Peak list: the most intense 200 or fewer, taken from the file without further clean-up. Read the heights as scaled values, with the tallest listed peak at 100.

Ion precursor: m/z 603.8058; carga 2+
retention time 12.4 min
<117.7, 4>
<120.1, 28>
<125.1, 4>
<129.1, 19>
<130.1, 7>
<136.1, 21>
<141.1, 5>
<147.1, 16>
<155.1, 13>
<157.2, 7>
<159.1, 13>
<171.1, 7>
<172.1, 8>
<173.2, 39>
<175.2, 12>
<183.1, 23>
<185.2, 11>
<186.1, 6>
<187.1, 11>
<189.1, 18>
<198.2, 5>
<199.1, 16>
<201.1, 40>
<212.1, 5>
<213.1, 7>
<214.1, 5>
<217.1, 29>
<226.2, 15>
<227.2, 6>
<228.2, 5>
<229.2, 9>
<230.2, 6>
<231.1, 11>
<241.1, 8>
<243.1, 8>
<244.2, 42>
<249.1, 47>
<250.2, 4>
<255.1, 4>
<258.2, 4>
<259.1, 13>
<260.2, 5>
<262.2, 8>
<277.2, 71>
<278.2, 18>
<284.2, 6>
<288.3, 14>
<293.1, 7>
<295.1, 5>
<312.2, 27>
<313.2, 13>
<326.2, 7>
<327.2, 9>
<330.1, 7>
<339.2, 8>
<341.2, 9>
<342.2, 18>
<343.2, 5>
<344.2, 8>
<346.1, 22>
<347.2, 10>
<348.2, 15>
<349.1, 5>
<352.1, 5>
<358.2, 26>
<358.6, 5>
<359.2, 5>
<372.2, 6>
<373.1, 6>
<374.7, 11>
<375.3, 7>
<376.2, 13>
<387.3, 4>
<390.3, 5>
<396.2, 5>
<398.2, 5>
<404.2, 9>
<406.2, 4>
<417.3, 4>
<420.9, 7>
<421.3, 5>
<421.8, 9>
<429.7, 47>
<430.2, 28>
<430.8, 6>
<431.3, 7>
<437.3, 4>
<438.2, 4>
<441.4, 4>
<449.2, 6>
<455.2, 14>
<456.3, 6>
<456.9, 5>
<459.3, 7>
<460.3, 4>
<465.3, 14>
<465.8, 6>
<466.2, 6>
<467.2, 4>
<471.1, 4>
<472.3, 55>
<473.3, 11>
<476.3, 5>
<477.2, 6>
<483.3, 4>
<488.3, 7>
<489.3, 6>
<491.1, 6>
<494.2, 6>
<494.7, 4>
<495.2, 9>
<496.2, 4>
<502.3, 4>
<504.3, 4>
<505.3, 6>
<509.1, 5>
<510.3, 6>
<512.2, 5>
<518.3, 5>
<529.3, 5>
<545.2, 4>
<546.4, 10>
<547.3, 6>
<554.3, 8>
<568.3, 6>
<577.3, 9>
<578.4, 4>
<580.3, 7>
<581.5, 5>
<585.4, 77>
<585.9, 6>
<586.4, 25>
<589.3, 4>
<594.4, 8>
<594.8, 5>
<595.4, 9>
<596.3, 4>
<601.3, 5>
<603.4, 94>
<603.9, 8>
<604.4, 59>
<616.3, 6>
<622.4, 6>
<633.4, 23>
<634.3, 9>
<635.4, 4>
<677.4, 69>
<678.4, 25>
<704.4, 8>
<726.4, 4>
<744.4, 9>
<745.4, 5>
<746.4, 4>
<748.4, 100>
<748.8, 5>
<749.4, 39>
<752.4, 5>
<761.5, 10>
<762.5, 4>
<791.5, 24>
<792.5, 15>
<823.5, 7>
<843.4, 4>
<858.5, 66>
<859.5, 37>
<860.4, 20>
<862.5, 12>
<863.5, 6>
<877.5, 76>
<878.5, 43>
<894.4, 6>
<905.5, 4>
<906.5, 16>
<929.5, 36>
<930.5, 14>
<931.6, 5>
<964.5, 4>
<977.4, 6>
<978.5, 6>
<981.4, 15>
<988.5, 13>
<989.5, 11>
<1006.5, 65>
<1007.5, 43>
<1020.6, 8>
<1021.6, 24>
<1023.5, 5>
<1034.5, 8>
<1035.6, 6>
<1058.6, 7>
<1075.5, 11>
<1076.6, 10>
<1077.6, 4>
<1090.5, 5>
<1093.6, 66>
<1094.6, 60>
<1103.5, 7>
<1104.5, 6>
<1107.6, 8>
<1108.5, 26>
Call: LSEEYLNNPK
Probability correct: 99%
Other possibilities: none
Modified residues: none; Theoretical neutral mass: 1205.5928 Da; Intensity explained: 31%; Cleavages seen: 9 of 9; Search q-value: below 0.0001; Protein match: DEAD/DEAH box helicase domain protein (Nmar_1182, A9A5S3); Organism: Nitrosopumilus maritimus; Neutral mass: 1205.597 Da; Order not fixed by the main ion series: none
Fragment annotation: y1+ 147.1, y2+ 244.2, y3+ 358.2, y4+ 472.3, y5+ 585.4, y6+ 748.4, y6++ 374.7, y7+ 877.5, y8+ 1006.5, y9+ 1093.6, b2+ 201.1, b3+ 330.1, b4+ 459.3, b5+ 622.4, y1-H2O+ 129.1, y2-H2O+ 226.2, y3-NH3+ 341.2, y4-NH3+ 455.2, y5-NH3+ 568.3, y8-H2O+ 988.5, y9-H2O+ 1075.5, b2-H2O+ 183.1, b3-H2O+ 312.2, a2+ 173.2, Imm-Y 136.1, y4-NH3+ 13C 456.3, y4+ 13C 473.3, y7+ 13C 878.5, y8+ 13C 1007.5

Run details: Material from Nitrosopumilus maritimus SCM1 was analysed. Conditions of this sample: strain: SCM1; material: whole cells; medium: trace metal clean medium with 1 mM ammonia. Protein cleavage by trypsin. Acquisition instrument: Orbitrap Fusion. MS2 resolution: low (0.5 m/z tolerance).